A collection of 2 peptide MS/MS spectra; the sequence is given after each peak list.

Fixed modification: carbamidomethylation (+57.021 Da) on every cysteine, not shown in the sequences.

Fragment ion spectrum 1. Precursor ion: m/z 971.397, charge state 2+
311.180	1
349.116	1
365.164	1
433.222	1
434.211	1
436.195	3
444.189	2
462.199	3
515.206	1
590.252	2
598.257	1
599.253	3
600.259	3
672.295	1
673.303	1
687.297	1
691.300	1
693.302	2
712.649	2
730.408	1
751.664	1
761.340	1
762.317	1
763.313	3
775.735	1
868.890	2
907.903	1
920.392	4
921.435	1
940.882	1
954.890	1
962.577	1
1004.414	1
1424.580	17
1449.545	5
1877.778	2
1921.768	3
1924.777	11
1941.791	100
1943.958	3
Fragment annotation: y3 +CTR = 436.195 | y4 +Y = 599.253 | y5 +Y = 762.317 | y7 +GT = 920.392 | b3 +M[Oxidation]NS = 349.116 | b4 +L = 462.199 | b5 +Q = 590.252 | b6 +T = 691.300 | b4-18 = 444.189 | b6-18 = 673.303 | b9-18 = 1004.414 | a4 = 434.211 | precursor = 1941.791
Peptide call: M[Oxidation]NSLQTDDTGTYYCTR (90%)
Formula: C78H120N22O32S2
Order not fixed by the main ion series: M1-S3, D7-T9, G10-T11, C14-R16

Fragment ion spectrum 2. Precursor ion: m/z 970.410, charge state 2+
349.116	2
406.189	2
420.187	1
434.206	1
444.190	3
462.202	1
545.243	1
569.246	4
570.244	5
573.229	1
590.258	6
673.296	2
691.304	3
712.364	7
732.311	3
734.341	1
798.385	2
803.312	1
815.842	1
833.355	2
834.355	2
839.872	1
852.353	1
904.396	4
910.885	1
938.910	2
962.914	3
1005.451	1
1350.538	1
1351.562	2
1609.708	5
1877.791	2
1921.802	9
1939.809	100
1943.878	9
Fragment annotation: y3 +CAR = 406.189 | y4 +Y = 569.246 | y5 +Y = 732.311 | y6 +T = 833.355 | y7 +A = 904.396 | y8 +T = 1005.451 | y11 +TED = 1350.538 | y14^2 +SLQ = 839.872 | b3 +M[Oxidation]NS = 349.116 | b4 +L = 462.202 | b5 +Q = 590.258 | b6 +T = 691.304 | b4-18 = 444.190 | b5-17 = 573.229 | b6-18 = 673.296 | b7-17 = 803.312 | a4 = 434.206 | precursor = 1939.809 | y11 isotope = 1351.562
Peptide call: M[Oxidation]NSLQTEDTATYYCAR (99%)
Formula: C79H122N22O31S2
Order not fixed by the main ion series: M1-N2, E7-D8, C14-R16

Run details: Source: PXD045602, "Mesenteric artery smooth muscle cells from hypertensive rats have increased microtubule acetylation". The sample is from Rattus norvegicus. Sample details: material: mesenteric artery; extract: anti-acetylated tubulin immunoprecipitation, trypsin and Glu-C digest. Enzyme: trypsin. Mass spectrometer: timsTOF Pro. Fragment m/z values are singly charged equivalents where a charge could be assigned, and as recorded otherwise.